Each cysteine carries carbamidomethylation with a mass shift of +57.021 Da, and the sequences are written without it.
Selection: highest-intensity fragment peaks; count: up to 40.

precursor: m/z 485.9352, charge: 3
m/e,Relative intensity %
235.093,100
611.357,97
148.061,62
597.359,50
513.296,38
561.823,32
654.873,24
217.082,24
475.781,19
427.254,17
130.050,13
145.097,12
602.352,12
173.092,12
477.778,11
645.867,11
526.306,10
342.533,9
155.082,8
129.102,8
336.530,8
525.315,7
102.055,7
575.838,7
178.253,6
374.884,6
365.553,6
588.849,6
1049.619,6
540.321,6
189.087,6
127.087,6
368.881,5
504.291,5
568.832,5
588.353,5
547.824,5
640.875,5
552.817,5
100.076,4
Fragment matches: y1 +E (148.061), y2 +S (235.093), b2 +AT (173.092), b11++ (513.296), b12++ +P (561.823), b13++ +V (611.357), b14++ +S (654.873), y1-H2O (130.050), y2-H2O (217.082), b2-H2O (155.082), b9-H2O++ (427.254), b11-H2O++ (504.291), b12-H2O++ (552.817), b13-H2O++ (602.352), b14-H2O++ (645.867), a2 (145.097), imm. E (102.055)
Putative peptide: ATAGKRKASGPPVSE (90%)
Modifications: none
Precursor mass error: -0.3 ppm
Explained intensity: 70%
Backbone bonds with an ion: 5 of 14
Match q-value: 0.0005
Specificity: one end was not made by the enzyme
Residues the ladder does not order: A1-T2, A3-P11

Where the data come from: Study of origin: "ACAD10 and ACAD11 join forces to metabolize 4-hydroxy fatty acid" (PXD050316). The sample was obtained from Homo sapiens. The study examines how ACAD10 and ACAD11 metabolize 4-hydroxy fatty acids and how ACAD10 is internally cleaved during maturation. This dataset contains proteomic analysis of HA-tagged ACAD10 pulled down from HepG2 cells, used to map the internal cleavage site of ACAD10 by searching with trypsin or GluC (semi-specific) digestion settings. HA/SBP-tagged ACAD10 affinity-purified from HepG2 lysate with anti-HA or streptavidin beads; S-Trap digestion with trypsin/LysC; nano-LC reversed-phase C18 gradient; Orbitrap Fusion Lumos DDA with HCD, Orbitrap MS1/MS2; Proteome Discoverer Sequest search. Sample conditions: material: cell lysate affinity pull-down; extract: anti-HA pull-down. Digestion protease: Glu-C. Setup: Orbitrap Fusion Lumos, HCD.